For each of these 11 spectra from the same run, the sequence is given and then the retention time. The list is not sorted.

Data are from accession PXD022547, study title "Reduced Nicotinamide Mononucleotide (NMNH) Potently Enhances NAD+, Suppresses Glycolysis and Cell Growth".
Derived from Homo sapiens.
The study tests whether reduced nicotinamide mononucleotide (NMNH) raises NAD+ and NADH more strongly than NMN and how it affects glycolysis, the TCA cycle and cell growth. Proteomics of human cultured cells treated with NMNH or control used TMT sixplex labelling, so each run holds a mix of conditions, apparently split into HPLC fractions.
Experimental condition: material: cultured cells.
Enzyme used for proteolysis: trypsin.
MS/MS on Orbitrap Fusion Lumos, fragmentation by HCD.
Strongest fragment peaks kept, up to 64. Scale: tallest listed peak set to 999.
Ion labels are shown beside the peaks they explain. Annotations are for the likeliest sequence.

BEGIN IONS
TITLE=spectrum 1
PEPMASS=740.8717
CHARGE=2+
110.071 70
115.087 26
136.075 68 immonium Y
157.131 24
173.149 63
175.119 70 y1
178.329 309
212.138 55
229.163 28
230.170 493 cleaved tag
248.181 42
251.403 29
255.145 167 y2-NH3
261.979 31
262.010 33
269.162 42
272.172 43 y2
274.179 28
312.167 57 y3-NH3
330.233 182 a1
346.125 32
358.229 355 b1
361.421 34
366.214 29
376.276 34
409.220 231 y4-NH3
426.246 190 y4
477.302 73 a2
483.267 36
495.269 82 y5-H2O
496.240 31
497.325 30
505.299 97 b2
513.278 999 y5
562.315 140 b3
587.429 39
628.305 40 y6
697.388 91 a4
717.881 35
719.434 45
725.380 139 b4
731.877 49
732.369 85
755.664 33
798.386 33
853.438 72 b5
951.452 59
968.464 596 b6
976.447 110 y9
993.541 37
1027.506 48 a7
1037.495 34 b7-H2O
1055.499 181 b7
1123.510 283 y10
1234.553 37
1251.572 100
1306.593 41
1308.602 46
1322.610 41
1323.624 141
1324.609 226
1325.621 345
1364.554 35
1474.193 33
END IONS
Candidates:
#1 (tmt)-QFGYQDSPGPR (0.99)
Recorded at 35.4 min

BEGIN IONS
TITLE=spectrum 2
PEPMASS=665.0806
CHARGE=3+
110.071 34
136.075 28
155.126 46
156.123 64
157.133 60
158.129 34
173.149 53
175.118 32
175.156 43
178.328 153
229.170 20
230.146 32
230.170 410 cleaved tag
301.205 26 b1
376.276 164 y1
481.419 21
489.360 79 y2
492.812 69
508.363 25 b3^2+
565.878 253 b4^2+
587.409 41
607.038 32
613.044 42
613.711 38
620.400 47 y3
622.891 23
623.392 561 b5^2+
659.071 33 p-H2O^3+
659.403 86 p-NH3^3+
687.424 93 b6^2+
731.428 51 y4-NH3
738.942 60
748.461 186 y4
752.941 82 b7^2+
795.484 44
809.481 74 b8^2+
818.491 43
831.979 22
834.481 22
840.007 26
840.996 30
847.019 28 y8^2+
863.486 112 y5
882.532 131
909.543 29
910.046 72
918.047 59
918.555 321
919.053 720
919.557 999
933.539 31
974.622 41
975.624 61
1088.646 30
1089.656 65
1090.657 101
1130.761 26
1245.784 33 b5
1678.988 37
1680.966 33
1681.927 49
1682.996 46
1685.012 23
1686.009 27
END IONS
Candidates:
#1 (tmt)-AK(tmt)K(tmt)DDQMLK(tmt) (0.99)
Recorded at 32.9 min

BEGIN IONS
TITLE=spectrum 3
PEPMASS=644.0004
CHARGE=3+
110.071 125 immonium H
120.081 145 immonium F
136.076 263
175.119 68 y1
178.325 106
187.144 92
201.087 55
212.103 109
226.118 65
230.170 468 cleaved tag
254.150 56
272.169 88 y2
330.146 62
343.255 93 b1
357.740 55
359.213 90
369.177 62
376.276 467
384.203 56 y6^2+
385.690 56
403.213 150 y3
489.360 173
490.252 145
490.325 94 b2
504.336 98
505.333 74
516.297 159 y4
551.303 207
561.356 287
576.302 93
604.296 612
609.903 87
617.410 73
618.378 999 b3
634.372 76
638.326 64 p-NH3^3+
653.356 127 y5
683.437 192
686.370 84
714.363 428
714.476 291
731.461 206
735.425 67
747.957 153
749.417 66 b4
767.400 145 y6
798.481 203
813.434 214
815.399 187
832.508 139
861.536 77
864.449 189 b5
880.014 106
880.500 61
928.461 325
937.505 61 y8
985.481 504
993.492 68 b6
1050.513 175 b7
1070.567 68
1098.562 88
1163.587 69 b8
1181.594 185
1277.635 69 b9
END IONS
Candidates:
#1 (tmt)-IFQMDEGLNHIMPR (0.99)
Recorded at 70.9 min

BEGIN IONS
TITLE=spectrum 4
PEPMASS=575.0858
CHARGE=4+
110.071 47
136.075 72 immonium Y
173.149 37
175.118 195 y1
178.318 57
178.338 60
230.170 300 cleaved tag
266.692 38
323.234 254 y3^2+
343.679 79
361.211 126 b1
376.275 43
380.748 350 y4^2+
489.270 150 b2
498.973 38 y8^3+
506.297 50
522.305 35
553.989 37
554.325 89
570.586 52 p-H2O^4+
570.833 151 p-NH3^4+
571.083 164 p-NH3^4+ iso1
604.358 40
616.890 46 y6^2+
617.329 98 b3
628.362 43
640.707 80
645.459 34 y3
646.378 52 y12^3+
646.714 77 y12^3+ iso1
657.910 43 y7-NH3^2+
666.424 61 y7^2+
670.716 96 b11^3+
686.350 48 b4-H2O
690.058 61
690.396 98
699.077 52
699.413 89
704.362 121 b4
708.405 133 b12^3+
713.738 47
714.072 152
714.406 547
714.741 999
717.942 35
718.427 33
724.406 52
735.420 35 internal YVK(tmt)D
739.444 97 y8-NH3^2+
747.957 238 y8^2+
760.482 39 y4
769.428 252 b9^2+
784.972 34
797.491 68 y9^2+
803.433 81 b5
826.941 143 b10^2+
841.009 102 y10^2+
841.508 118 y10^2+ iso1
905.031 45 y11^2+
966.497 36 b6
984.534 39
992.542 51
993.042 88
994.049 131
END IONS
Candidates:
#1 (tmt)-MQQSVYVK(tmt)DDK(tmt)IR (0.99)
Recorded at 39.6 min

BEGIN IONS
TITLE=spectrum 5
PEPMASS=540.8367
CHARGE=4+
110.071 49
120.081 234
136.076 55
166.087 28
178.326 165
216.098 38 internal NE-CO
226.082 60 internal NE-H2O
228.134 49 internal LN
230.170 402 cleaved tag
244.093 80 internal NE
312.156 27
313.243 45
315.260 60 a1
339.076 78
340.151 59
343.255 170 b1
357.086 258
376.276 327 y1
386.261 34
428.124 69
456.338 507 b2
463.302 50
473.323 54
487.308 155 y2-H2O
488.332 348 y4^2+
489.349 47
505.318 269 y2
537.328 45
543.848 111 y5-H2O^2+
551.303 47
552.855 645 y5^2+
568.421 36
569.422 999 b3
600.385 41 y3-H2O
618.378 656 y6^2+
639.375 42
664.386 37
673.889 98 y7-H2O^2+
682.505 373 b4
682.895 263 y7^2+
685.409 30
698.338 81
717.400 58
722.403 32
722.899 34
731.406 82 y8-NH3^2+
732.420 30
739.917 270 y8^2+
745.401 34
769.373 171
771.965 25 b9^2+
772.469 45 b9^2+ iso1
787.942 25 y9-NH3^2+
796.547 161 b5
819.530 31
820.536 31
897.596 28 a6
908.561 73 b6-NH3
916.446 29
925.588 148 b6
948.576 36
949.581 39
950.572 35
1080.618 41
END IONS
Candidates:
#1 (tmt)-ILLLNEMEK(tmt)LEK(tmt) (0.99)
Recorded at 83.2 min

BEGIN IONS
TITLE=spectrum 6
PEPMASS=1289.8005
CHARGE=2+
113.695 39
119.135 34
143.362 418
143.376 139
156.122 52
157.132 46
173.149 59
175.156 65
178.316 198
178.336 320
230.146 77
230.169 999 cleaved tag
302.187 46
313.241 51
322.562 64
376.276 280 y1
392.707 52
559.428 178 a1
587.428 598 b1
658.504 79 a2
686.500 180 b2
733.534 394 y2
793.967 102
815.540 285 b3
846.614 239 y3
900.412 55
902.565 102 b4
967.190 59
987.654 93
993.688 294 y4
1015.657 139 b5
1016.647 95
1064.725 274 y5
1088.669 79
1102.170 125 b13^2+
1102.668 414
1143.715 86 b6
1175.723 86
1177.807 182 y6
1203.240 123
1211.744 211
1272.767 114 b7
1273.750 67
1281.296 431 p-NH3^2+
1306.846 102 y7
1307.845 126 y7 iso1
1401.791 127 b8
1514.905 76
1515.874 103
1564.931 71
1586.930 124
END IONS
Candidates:
#1 (tmt)-K(tmt)VESLQEEIAFLK(tmt)K(tmt) (0.99)
Recorded at 70.0 min

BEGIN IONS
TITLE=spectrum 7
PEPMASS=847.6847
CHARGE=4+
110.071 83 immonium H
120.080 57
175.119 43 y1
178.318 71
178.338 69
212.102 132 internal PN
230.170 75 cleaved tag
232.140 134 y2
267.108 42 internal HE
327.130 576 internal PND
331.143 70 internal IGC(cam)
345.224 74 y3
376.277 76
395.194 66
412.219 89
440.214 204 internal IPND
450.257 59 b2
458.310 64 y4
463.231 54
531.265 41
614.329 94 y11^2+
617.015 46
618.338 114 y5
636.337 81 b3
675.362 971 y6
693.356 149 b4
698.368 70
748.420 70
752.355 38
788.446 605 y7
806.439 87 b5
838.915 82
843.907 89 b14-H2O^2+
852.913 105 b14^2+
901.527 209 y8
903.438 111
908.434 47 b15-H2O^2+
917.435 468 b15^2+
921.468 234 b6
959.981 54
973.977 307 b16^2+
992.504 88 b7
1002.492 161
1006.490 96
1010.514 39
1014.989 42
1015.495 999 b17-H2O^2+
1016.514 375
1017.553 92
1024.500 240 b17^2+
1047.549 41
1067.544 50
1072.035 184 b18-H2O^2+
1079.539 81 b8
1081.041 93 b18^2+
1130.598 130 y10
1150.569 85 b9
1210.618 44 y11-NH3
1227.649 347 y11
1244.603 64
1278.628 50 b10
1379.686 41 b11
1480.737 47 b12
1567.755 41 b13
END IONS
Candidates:
#1 (tmt)-GYWGLDASAQTTSHELTIPNDLIGC(cam)IIGR (0.99)
Recorded at 102.4 min

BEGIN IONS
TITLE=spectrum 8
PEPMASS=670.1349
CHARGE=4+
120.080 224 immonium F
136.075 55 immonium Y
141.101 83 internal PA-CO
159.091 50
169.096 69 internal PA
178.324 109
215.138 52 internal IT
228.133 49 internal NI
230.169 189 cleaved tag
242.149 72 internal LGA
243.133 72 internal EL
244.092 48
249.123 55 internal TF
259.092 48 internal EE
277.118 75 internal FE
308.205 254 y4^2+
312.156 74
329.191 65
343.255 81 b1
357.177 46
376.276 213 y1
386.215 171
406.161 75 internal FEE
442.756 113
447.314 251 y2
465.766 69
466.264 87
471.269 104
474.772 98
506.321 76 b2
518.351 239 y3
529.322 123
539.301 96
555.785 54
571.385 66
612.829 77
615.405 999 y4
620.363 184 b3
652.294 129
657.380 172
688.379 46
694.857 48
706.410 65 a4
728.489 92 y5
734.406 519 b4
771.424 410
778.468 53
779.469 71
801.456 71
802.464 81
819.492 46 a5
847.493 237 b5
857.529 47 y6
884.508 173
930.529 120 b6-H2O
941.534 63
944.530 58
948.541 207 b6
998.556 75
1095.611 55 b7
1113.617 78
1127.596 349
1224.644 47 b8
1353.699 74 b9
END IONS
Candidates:
#1 (tmt)-LYNNITFEELGALLEIPAAK(tmt) (0.99)
Recorded at 107.3 min

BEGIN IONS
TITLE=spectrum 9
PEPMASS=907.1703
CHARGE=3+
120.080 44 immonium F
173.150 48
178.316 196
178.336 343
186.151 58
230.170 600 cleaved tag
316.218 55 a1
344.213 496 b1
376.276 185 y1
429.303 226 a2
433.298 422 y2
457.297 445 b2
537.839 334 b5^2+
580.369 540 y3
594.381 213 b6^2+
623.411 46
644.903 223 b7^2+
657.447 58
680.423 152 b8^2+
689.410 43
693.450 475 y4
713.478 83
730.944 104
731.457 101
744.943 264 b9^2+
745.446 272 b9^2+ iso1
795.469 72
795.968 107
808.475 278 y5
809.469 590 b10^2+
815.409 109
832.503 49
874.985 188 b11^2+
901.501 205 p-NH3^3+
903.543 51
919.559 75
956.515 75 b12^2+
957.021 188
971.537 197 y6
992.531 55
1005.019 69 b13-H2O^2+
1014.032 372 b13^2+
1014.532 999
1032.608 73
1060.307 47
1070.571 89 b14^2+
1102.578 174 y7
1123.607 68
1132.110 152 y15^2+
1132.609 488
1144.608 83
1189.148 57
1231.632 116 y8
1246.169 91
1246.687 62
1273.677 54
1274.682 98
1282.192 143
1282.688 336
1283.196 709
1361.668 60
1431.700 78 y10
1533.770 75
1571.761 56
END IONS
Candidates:
#1 (tmt)-NLPYK(tmt)ITAEEMYDIFGK(tmt) (0.99)
Recorded at 93.2 min

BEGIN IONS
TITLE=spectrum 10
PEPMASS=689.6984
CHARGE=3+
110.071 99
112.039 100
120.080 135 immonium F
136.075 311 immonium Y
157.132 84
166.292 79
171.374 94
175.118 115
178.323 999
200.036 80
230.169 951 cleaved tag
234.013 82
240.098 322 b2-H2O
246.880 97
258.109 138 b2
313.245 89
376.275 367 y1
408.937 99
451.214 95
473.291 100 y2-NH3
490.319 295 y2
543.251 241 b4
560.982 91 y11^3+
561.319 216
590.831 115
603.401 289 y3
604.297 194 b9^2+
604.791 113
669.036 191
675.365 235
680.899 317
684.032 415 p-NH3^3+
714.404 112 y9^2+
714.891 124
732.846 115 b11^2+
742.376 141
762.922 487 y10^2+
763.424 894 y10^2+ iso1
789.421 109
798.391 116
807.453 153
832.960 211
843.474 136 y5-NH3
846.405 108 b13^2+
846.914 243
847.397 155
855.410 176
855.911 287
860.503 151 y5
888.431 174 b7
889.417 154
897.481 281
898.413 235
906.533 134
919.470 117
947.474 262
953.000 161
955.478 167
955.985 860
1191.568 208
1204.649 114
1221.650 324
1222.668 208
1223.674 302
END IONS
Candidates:
#1 (ac)-SQERPTFYRQELNK(tmt) (0.99)
Recorded at 38.1 min

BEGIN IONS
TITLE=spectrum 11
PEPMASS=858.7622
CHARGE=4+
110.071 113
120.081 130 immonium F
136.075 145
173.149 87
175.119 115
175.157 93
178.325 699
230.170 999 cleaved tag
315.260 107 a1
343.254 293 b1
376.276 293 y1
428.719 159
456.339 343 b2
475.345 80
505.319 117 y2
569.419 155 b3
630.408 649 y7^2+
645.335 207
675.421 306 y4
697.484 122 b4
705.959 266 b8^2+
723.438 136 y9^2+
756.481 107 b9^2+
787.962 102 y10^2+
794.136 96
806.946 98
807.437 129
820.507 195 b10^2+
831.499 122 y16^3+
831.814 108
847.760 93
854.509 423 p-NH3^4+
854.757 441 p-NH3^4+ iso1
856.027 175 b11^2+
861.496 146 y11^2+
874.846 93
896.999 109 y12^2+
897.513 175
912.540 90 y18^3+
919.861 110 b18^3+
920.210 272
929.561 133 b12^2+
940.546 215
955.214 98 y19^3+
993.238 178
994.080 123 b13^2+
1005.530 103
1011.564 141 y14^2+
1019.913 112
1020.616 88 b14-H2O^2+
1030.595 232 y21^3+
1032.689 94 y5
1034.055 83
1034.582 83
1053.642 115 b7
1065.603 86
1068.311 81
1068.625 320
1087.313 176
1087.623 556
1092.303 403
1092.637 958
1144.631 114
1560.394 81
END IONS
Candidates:
#1 (tmt)-LLLQNELK(tmt)TQAFEADNLK(tmt)GLEK(tmt) (0.99)
Recorded at 79.2 min